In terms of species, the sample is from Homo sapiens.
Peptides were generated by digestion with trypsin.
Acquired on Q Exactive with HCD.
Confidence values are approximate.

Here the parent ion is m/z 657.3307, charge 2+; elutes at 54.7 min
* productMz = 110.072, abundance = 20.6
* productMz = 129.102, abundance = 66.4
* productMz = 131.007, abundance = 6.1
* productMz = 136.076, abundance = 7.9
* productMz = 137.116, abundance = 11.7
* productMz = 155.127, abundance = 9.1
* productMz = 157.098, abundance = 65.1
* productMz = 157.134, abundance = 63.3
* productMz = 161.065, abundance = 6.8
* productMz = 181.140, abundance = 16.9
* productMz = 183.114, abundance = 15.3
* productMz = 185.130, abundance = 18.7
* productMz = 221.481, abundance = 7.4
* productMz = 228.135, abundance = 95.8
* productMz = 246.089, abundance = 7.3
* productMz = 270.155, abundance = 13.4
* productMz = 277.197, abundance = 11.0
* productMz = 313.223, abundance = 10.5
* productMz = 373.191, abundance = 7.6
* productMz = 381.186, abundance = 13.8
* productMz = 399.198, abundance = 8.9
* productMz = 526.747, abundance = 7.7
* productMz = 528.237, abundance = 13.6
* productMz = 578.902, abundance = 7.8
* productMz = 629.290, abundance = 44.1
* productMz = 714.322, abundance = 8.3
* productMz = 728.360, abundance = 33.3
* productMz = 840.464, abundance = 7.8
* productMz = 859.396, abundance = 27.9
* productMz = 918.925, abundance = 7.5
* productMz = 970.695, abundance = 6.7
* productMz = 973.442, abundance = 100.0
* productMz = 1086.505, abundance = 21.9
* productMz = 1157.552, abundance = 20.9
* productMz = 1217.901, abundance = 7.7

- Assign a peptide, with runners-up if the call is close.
  GVAINMVTEEDK(+8.01) (0.99)

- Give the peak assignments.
    129.102 a2
  137.116 y1-H2O
  155.127 y1
  157.098 b2
  157.134 int AI-CO
  185.130 int AI
  228.135 b3
  246.089 int NM
  270.155 y2
  381.186 y3-H2O
  399.198 y3
  528.237 y4
  629.290 y5
  728.360 y6
  859.396 y7
  973.442 y8
  1157.552 y10